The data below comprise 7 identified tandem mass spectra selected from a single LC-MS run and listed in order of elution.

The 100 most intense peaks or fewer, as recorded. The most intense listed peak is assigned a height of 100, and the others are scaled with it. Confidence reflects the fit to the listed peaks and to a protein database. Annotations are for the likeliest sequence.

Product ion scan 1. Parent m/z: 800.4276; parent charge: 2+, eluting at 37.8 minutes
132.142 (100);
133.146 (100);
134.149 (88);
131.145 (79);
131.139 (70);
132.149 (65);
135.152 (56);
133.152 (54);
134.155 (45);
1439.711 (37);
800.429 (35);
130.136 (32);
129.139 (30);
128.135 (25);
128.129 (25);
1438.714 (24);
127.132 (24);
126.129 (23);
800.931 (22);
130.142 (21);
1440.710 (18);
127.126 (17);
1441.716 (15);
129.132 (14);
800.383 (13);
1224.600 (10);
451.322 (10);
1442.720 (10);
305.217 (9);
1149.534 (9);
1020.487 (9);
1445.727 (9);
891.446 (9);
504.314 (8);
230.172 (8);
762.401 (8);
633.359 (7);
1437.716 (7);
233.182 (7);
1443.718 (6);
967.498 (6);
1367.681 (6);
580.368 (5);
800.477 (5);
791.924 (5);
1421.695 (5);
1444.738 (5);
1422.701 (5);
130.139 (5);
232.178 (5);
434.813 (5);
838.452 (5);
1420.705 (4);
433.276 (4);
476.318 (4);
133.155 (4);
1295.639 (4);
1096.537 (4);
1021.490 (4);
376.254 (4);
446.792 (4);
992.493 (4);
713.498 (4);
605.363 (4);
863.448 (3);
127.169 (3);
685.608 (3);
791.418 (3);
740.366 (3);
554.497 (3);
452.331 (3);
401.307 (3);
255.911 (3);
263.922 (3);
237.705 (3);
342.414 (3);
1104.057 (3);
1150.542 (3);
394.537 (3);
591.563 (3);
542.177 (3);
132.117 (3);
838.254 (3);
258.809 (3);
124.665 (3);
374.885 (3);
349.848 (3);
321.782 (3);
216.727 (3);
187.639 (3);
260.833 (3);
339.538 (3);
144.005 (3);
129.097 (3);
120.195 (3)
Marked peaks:
451.322  y1 +K(+304.21)
580.368  y2 +E
838.452  y4 +EE
967.498  y5 +E
1096.537  y6 +E
1224.600  y8 +GA
376.254  b1 +(+304.21)-A
433.276  b2 +G
504.314  b3 +A
633.359  b4 +E
762.401  b5 +E
891.446  b6 +E
1020.487  b7 +E
1149.534  b8 +E
476.318  a3
605.363  a4
863.448  a6
992.493  a7
791.418  p-H2O++
800.429  p++
305.217  intact tag
126.129  reporter
127.126  reporter
127.132  reporter
128.129  reporter
128.135  reporter
129.132  reporter
129.139  reporter
130.136  reporter
130.139  reporter
130.142  reporter
131.139  reporter
131.145  reporter
132.142  reporter
132.149  reporter
133.146  reporter
133.152  reporter
133.155  reporter
134.149  reporter
134.155  reporter
135.152  reporter
791.924  p-H2O++ isotope
800.931  p++ isotope
1021.490  b7 isotope
1150.542  b8 isotope
Candidates, best first:
- (+304.21)-AGAEEEEEK(+304.21) - 0.99
Intensity explained: 79%
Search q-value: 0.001
Species: Mus musculus
Precursor neutral mass: 1598.841 Da

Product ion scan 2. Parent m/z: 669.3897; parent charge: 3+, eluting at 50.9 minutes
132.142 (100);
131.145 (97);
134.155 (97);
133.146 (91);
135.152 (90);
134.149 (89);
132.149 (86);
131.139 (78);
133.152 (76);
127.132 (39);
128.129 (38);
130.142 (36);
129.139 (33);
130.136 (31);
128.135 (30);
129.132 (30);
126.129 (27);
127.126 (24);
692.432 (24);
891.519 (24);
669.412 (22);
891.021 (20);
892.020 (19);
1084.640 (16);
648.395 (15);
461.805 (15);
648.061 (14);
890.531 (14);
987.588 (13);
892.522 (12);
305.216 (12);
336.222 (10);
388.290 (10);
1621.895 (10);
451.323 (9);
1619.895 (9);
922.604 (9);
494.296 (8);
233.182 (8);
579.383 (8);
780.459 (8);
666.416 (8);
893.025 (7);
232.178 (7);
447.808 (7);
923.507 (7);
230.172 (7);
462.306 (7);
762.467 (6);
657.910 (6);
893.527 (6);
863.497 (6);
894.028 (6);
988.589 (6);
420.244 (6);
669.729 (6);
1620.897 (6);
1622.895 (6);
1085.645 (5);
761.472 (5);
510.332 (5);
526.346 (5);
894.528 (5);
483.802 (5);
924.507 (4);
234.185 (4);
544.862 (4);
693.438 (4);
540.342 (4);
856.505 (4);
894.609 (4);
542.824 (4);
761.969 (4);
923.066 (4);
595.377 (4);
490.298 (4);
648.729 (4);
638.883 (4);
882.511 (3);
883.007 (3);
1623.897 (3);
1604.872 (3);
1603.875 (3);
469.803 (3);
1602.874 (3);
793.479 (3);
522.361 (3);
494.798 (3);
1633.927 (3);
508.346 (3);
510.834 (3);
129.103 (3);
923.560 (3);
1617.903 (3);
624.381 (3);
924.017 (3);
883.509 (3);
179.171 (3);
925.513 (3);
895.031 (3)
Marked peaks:
451.323  y1 +K(+304.21)
522.361  y2 +A
579.383  y3 +G
666.416  y4 +S
780.459  y5 +N
420.244  b1 +(+304.21)-D
483.802  b3++ +K(+304.21)N
540.342  b4++ +L
863.497  y6-CH4SO
648.061  p-CH4SO+++
305.216  intact tag
126.129  reporter
127.126  reporter
127.132  reporter
128.129  reporter
128.135  reporter
129.132  reporter
129.139  reporter
130.136  reporter
130.142  reporter
131.139  reporter
131.145  reporter
132.142  reporter
132.149  reporter
133.146  reporter
133.152  reporter
134.149  reporter
134.155  reporter
135.152  reporter
648.395  p-CH4SO+++ isotope
648.729  p-CH4SO+++ 2nd isotope
Candidates, best first:
- (+304.21)-DK(+304.21)NLM(+15.99)NSGAK(+304.21) - 0.90
Intensity explained: 72%
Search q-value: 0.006
Species: Mus musculus
Precursor neutral mass: 2005.147 Da

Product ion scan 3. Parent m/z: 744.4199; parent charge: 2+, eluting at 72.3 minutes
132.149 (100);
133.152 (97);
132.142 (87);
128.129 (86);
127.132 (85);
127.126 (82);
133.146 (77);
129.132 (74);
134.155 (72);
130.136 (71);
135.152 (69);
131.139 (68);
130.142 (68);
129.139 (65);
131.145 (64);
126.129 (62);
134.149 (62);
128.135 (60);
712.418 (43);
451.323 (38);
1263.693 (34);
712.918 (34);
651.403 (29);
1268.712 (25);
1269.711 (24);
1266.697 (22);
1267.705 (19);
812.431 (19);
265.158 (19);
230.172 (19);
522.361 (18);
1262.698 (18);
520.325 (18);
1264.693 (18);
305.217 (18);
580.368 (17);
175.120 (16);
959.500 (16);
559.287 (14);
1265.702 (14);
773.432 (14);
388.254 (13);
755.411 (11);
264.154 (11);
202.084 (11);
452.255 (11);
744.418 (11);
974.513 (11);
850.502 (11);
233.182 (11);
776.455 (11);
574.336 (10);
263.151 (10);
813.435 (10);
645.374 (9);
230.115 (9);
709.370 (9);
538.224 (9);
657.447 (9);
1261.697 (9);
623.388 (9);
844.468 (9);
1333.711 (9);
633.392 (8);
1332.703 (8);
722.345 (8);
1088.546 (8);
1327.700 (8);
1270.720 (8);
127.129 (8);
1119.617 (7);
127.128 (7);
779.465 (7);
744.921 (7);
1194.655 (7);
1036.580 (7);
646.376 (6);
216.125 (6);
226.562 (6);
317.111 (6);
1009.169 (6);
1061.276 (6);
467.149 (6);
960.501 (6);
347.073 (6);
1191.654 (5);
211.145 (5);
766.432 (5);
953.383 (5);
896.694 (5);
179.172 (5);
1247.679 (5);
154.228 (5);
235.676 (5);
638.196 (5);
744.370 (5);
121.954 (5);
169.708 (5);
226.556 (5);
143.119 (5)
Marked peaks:
451.323  y1 +K(+304.21)
580.368  y2 +E
651.403  y3 +A
779.465  y4 +Q
850.502  y5 +A
1036.580  y6 +W
452.255  b1 +(+304.21)-M(+15.99)
709.370  b3 +WA
633.392  y3-H2O
574.336  b2-CH4SO
645.374  b3-CH4SO
773.432  b4-CH4SO
844.468  b5-CH4SO
712.418  p-CH4SO++
744.418  p++
305.217  intact tag
126.129  reporter
127.126  reporter
127.128  reporter
127.129  reporter
127.132  reporter
128.129  reporter
128.135  reporter
129.132  reporter
129.139  reporter
130.136  reporter
130.142  reporter
131.139  reporter
131.145  reporter
132.142  reporter
132.149  reporter
133.146  reporter
133.152  reporter
134.149  reporter
134.155  reporter
135.152  reporter
646.376  b3-CH4SO isotope
712.918  p-CH4SO++ isotope
744.921  p++ isotope
Candidates, best first:
- (+304.21)-M(+15.99)WAQAEK(+304.21) - 0.99
Intensity explained: 72%
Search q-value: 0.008
Precursor neutral mass: 1486.825 Da

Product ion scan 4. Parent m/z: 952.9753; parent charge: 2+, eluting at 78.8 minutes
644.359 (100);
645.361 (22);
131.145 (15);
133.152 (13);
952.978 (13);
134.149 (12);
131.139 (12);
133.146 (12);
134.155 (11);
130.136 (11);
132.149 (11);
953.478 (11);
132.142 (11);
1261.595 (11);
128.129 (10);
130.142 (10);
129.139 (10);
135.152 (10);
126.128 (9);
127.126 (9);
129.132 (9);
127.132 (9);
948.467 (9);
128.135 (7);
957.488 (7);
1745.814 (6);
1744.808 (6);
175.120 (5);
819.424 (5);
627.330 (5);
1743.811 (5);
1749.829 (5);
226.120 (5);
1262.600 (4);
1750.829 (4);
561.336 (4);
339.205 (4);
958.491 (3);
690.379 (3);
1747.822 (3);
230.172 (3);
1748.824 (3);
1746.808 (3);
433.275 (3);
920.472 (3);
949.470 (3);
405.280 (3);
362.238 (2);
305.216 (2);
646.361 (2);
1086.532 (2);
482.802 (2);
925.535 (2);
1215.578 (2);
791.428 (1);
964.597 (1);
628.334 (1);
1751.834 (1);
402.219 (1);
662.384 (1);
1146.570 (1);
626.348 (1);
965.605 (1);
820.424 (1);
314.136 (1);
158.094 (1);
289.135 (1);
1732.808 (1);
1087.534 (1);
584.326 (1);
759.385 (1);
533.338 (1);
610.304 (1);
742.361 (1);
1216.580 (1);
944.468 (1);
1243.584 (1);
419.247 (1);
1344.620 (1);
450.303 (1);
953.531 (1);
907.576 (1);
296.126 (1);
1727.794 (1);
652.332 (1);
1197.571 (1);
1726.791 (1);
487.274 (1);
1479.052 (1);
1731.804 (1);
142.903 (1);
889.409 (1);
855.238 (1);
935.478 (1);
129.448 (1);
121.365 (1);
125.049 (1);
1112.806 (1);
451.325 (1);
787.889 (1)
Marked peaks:
175.120  y1 +R
419.247  y3 +LM
644.359  y5 +PQ
759.385  y6 +D
957.488  y8 +PT
1086.532  y9 +E
1215.578  y10 +E
1344.620  y11 +E
362.238  b1 +(+304.21)-G
433.275  b2 +A
561.336  b3 +Q
690.379  b4 +E
819.424  b5 +E
948.467  b6 +E
1146.570  b8 +PT
1261.595  b9 +D
158.094  y1-NH3
289.135  y2-NH3
402.219  y3-NH3
627.330  y5-NH3
742.361  y6-NH3
1197.571  y10-H2O
1243.584  b9-H2O
405.280  a2
533.338  a3
662.384  a4
791.428  a5
920.472  a6
944.468  p-NH3++
952.978  p++
226.120  internal-PQ
296.126  internal-PTD-H2O
314.136  internal-PTD
339.205  internal-PQL
652.332  internal-PTDPQL
305.216  intact tag
126.128  reporter
127.126  reporter
127.132  reporter
128.129  reporter
128.135  reporter
129.132  reporter
129.139  reporter
130.136  reporter
130.142  reporter
131.139  reporter
131.145  reporter
132.142  reporter
132.149  reporter
133.146  reporter
133.152  reporter
134.149  reporter
134.155  reporter
135.152  reporter
628.334  y5-NH3 isotope
645.361  y5 isotope
646.361  y5 2nd isotope
820.424  b5 isotope
949.470  b6 isotope
953.478  p++ isotope
958.491  y8 isotope
1087.534  y9 isotope
1216.580  y10 isotope
1262.600  b9 isotope
Candidates, best first:
- (+304.21)-GAQEEEPTDPQLMR - 0.99
Intensity explained: 88%
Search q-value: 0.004
Species: Mus musculus
Precursor neutral mass: 1903.936 Da

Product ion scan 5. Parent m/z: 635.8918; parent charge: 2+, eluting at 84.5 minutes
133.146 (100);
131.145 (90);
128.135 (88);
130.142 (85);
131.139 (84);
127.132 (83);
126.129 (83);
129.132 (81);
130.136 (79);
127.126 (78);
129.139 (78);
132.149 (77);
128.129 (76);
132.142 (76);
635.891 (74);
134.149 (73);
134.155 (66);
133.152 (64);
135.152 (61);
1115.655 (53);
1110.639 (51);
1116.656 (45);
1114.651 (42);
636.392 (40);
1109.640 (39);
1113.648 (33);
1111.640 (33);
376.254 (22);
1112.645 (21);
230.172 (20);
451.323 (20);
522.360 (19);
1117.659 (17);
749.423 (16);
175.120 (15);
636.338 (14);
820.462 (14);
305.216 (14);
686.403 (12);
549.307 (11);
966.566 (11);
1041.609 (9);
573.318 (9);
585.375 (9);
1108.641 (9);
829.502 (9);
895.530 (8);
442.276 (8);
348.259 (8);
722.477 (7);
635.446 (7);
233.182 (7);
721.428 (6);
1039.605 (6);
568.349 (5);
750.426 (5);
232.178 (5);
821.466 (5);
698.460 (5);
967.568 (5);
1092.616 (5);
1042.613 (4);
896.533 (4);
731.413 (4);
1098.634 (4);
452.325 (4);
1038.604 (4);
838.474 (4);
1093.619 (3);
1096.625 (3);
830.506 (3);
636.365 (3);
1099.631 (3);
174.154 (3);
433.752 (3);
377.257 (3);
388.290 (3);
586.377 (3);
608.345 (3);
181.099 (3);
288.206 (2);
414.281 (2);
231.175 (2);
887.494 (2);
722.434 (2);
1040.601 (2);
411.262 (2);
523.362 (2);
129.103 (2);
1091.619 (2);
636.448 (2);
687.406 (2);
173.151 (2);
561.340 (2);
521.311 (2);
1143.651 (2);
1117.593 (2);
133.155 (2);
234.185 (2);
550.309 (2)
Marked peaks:
175.120  y1 +R
288.206  y2 +L
585.375  y5 +PTV
698.460  y6 +L
829.502  y7 +M
442.276  b1 +(+304.21)-H
573.318  b2 +M
686.403  b3 +L
568.349  y5-NH3
433.752  b5-H2O++
414.281  a1
635.891  p++
305.216  intact tag
126.129  reporter
127.126  reporter
127.132  reporter
128.129  reporter
128.135  reporter
129.132  reporter
129.139  reporter
130.136  reporter
130.142  reporter
131.139  reporter
131.145  reporter
132.142  reporter
132.149  reporter
133.146  reporter
133.152  reporter
133.155  reporter
134.149  reporter
134.155  reporter
135.152  reporter
586.377  y5 isotope
636.392  p++ isotope
687.406  b3 isotope
830.506  y7 isotope
Candidates, best first:
- (+304.21)-HMLPTVLR - 0.90
Intensity explained: 71%
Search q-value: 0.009
Species: Mus musculus
Precursor neutral mass: 1269.769 Da

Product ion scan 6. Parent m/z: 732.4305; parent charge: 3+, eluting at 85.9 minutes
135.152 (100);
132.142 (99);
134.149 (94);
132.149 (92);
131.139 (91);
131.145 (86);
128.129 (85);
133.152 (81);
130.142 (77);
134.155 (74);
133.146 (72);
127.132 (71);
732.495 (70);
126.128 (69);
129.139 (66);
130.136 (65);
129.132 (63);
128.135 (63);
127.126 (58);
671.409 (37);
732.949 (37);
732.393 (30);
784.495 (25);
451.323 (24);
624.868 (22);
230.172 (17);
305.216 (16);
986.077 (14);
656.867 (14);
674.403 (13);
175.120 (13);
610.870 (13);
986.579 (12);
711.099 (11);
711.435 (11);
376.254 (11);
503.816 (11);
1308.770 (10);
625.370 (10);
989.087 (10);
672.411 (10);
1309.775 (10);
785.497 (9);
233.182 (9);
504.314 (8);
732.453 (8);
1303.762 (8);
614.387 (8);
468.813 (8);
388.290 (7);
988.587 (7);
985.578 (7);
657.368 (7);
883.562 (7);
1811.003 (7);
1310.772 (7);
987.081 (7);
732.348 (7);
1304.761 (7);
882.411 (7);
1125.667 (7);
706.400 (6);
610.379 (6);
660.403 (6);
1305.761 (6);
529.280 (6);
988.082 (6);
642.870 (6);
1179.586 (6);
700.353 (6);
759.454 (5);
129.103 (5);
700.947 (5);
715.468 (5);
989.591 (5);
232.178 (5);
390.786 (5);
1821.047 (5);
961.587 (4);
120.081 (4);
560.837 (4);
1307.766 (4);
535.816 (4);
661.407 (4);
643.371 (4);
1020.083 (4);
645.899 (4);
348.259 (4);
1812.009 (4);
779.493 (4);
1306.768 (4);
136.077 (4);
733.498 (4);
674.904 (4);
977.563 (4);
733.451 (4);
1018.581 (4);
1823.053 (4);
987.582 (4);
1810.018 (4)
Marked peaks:
451.323  y1 +K(+304.21)
614.387  y2 +Y
671.409  y3 +G
784.495  y4 +L
883.562  y5 +V
1125.667  y7 +NQ
376.254  b1 +(+304.21)-A
535.816  b4++ +K(+304.21)M(+15.99)D
656.867  b6++ +NQ
706.400  b7++ +V
348.259  a1
711.099  p-CH4SO+++
136.077  imm(Y)
305.216  intact tag
126.128  reporter
127.126  reporter
127.132  reporter
128.129  reporter
128.135  reporter
129.132  reporter
129.139  reporter
130.136  reporter
130.142  reporter
131.139  reporter
131.145  reporter
132.142  reporter
132.149  reporter
133.146  reporter
133.152  reporter
134.149  reporter
134.155  reporter
135.152  reporter
657.368  b6++ isotope
672.411  y3 isotope
711.435  p-CH4SO+++ isotope
785.497  y4 isotope
Candidates, best first:
- (+304.21)-AK(+304.21)M(+15.99)DNQVLGYK(+304.21) - 0.99
Intensity explained: 74%
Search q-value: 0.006
Species: Mus musculus
Precursor neutral mass: 2194.270 Da

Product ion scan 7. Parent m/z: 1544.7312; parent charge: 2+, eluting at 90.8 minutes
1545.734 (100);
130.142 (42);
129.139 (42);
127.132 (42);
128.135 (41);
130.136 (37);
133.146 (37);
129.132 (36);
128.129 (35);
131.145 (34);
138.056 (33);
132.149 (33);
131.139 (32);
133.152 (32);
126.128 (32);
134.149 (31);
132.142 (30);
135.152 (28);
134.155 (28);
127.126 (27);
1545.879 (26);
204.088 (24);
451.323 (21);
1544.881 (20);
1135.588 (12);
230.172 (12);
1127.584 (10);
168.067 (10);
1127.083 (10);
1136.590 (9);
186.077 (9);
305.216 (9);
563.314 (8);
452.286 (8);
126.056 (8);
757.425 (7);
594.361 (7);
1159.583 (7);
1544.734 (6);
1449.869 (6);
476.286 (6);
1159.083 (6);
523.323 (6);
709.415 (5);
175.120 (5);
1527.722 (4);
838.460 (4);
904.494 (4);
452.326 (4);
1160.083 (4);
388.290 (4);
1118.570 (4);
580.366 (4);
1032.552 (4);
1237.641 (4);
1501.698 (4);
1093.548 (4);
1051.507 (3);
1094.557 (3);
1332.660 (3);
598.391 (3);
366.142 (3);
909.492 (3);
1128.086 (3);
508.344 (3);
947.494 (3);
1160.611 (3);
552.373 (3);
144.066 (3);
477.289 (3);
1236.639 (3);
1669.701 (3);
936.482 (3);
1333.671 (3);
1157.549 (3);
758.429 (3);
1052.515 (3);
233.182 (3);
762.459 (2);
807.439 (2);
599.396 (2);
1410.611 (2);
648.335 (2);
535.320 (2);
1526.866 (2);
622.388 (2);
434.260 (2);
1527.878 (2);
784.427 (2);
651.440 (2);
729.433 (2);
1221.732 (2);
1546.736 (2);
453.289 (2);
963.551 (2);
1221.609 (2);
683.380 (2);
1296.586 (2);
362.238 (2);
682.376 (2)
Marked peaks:
451.323  y1 +K(+304.21)
580.366  y2 +E
709.415  y3 +E
838.460  y4 +E
909.492  y5 +A
1135.588  y7 +PE
1236.639  y8 +T
362.238  b1 +(+304.21)-G
563.314  b3 +SN
807.439  b5 +PF
936.482  b6 +E
1051.507  b7 +D
1410.611  b10 +EDD
1118.570  y7-NH3
535.320  a3
1544.734  p++
305.216  intact tag
126.128  reporter
127.126  reporter
127.132  reporter
128.129  reporter
128.135  reporter
129.132  reporter
129.139  reporter
130.136  reporter
130.142  reporter
131.139  reporter
131.145  reporter
132.142  reporter
132.149  reporter
133.146  reporter
133.152  reporter
134.149  reporter
134.155  reporter
135.152  reporter
452.326  y1 isotope
1052.515  b7 isotope
1136.590  y7 isotope
1237.641  y8 isotope
Candidates, best first:
- (+304.21)-GSNPFEDEDDEELATPEAEEEK(+304.21) - 0.99
Intensity explained: 63%
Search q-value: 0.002
Species: Mus musculus
Precursor neutral mass: 3087.448 Da

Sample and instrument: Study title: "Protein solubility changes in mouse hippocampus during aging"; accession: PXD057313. The origin of the sample is Mus musculus. Experimental condition: run type: fraction series; material: hippocampus; fraction: 13. Peptides were produced with trypsin as the protease. Recorded with HCD fragmentation (instrument: Orbitrap Exploris 480).